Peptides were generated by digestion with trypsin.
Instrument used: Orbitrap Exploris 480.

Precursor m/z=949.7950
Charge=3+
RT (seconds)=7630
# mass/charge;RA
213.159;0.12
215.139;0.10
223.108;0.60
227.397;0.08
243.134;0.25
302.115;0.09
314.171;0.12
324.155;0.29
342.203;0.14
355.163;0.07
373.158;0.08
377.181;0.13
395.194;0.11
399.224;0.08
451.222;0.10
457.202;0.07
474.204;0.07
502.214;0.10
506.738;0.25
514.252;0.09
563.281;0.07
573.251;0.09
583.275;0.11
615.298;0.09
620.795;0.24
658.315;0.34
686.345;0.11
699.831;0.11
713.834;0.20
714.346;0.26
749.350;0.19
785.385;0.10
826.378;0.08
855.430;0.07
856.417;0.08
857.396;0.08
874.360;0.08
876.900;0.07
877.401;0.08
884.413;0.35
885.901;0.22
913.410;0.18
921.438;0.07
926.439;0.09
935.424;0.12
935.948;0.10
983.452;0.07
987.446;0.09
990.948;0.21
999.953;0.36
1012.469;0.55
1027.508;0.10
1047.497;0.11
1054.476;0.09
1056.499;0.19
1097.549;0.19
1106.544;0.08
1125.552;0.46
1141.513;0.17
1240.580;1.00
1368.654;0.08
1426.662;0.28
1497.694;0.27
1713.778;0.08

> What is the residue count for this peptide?
26 residues in total.

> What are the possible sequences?
VSAERDPEQIDWATDGVEIVLEATGF (0.99)

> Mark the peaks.
b_11+: 1240.58
y_2+: 223.11
b_9+: 1012.47
b_10+: 1125.55
b_18++: 999.95
b_8+: 884.41
b_6+: 658.32
y_3+: 324.16
b_12+: 1426.66
b_13+: 1497.69
int. EI: 243.13
b_9++: 506.74
b_11++: 620.80
b_16++: 885.90
b_18-H2O++: 990.95
b_12++: 713.83
b_13++: 749.35
b_19++: 1056.50
int. VEI: 342.20
y_4-H2O+: 377.18
int. IV: 213.16
int. LEA: 314.17
int. PEQID: 583.28
b_19-H2O++: 1047.50
y_4+: 395.19
int. EI-CO: 215.14
int. DW: 302.12
b_17-H2O++: 926.44
b_15++: 857.40
b_16-H2O++ isotope: 877.40
a_8+: 856.42
b_15+: 1713.78
int. GVEI: 399.22
b_10++: 563.28
int. PEQ: 355.16
b_16-H2O++: 876.90

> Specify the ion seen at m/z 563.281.
The ion b_10++ accounts for m/z 563.281: the first 10 residues (VSAERDPEQI), charge 2+.

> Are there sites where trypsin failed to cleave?
Cleavage was missed after R5, for a total of 1.

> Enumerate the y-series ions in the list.
y2, y3 and y4.